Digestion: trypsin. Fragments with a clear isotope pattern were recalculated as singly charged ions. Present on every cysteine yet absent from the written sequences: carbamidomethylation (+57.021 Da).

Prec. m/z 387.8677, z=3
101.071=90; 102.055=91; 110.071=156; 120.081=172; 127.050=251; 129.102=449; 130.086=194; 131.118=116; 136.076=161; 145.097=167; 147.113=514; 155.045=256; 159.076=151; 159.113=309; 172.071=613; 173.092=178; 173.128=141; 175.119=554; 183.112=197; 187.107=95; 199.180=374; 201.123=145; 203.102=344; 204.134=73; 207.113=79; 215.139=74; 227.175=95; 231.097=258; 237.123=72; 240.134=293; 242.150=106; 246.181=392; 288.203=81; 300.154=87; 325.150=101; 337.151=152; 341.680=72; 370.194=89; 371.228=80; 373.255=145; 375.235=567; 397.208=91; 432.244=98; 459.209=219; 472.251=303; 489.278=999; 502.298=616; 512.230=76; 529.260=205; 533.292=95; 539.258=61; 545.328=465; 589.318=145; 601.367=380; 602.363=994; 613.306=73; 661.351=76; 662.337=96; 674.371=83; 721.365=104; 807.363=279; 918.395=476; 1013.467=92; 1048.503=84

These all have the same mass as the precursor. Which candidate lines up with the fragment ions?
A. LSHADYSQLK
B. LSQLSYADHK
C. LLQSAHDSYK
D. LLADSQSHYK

Option C. Matched fragment ions of the b and y series: 3 for A, 3 for B, 7 for C and 4 for D.

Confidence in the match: 99%
Explained peaks: 147.113 y1, 397.208 y3, 512.230 y4, 325.150 y5(2+), 807.363 y7, 1048.503 y9, 227.175 b2, 129.102 y1-H2O, 130.086 y1-NH3, 918.395 y8-NH3, 459.209 y8-H2O(2+), 199.180 a2, 101.071 immonium Q, 110.071 immonium H, 136.076 immonium Y